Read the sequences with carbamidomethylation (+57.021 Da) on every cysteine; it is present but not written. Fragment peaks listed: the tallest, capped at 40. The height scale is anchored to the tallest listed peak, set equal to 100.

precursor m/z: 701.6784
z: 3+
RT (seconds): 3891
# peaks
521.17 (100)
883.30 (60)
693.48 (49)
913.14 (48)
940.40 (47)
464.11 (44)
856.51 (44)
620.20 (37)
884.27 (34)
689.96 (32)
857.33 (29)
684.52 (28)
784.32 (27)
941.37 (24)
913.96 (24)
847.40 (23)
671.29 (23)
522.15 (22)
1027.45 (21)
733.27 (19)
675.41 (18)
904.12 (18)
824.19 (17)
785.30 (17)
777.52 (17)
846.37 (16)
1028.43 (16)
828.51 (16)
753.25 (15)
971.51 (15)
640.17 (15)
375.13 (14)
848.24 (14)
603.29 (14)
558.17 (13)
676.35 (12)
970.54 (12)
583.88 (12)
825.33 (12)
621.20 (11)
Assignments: 753.25 (y6+), 824.19 (y7+), 675.41 (y12++), 777.52 (y14++), 856.51 (y16++), 913.14 (y17++), 583.88 (b11++), 640.17 (b12++), 904.12 (y17-H2O++), 825.33 (y7+ iso1)
Matches:
  YDIGTGFGHFAIATQDVYK - 90%
Formula: C98H139N23O29
Theoretical neutral mass: 2102.0109 Da
Backbone bonds with an ion: 7 of 18
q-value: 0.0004
Measured neutral mass: 2102.013 Da
Stretches of unproven order: Y1-D2, G4-T5, G6-F7, G8-A11, T14-K19

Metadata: The proteins were cleaved with trypsin. Fragmentation by CID. Fragment m/z values are accurate only to about 0.5.